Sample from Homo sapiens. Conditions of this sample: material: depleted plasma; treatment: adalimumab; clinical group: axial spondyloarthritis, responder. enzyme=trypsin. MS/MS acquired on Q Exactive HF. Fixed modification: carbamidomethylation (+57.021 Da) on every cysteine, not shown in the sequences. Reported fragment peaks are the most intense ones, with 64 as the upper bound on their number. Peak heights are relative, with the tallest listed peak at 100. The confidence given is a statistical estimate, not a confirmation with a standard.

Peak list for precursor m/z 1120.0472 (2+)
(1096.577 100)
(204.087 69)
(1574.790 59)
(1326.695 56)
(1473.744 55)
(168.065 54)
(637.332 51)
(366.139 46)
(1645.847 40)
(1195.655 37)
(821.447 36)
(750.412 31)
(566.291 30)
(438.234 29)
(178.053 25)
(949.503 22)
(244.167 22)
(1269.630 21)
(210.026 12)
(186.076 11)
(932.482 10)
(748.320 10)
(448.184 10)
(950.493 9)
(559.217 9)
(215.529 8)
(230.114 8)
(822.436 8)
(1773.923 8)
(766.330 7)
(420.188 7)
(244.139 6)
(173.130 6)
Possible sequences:
#1 GYGSTQATFMVFQALAQYQK [near certain]
Formula: C102H151N25O30S | Bonds covered: 13 of 19 | Precursor neutral mass: 2238.080 Da | Cleavage: one end was not made by the enzyme | Order not fixed by the main ion series: G1-T5, Y18-K20
Assigned peaks:
(1096.577 100) "y9"
(204.087 69) "unknown"
(1574.790 59) "y13"
(1326.695 56) "y11"
(1473.744 55) "y12"
(168.065 54) "unknown"
(637.332 51) "y5"
(366.139 46) "unknown"
(1645.847 40) "y14"
(1195.655 37) "y10"
(821.447 36) "y7"
(750.412 31) "y6"
(566.291 30) "y4"
(438.234 29) "y3"
(178.053 25) "unknown"
(949.503 22) "y8"
(244.167 22) "unknown"
(1269.630 21) "unknown"
(210.026 12) "unknown"
(186.076 11) "unknown"
(932.482 10) "y8-NH3"
(748.320 10) "b8-H2O"
(448.184 10) "b5-H2O"
(950.493 9) "unknown"
(559.217 9) "unknown"
(215.529 8) "unknown"
(230.114 8) "int(TQ)"
(822.436 8) "unknown"
(1773.923 8) "y15"
(766.330 7) "b8"
(420.188 7) "int(QYQ)"
(244.139 6) "unknown"
(173.130 6) "unknown"